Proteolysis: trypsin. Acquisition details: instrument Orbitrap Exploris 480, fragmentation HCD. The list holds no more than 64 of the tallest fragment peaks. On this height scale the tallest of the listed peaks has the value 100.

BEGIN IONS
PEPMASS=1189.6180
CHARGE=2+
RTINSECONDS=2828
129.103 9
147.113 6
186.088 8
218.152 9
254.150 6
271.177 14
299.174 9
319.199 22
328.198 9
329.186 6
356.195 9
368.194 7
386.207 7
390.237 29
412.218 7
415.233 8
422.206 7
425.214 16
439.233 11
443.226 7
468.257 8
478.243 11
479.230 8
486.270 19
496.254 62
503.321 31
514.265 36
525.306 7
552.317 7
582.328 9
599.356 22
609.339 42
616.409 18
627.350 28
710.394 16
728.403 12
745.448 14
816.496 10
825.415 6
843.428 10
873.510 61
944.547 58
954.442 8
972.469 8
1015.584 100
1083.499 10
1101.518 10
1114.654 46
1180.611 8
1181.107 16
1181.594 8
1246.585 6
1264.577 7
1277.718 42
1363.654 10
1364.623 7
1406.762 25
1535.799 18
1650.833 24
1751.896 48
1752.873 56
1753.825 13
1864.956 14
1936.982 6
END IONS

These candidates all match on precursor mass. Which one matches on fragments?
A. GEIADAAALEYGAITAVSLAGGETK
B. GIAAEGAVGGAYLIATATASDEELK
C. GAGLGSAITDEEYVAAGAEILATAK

Which one? C, GAGLGSAITDEEYVAAGAEILATAK. The number of matched b and y ions is 2 for A, 2 for B and 30 for C.

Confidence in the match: confident
Ion assignments: 1015.584 y11, 496.254 b7-H2O, 873.510 y9, 944.547 y10, 1751.896 y17, 1114.654 y12, 609.339 b8-H2O, 1277.718 y13, 514.265 b7, 503.321 y5, 390.237 y4, 627.350 b8, 1406.762 y14, 1650.833 y16, 319.199 y3, 599.356 a8, 486.270 a7, 1535.799 y15, 616.409 y6, 425.214 b6-H2O, 710.394 b9-H2O, 1181.107 parent-NH3(2+), 745.448 y7, 1864.956 y18, 271.177 a4, 728.403 b9, 1101.518 b12, 1083.499 b12-H2O, 1363.654 b14, 816.496 y8, 843.428 b10, 129.103 y1-H2O, 328.198 a5, 299.174 b4, 218.152 y2, 356.195 b5, 972.469 b11, 1180.611 parent-H2O(2+), 415.233 a6, 186.088 b3, 443.226 b6, 1264.577 b13, 329.186 internal LGSA, 147.113 y1, 825.415 b10-H2O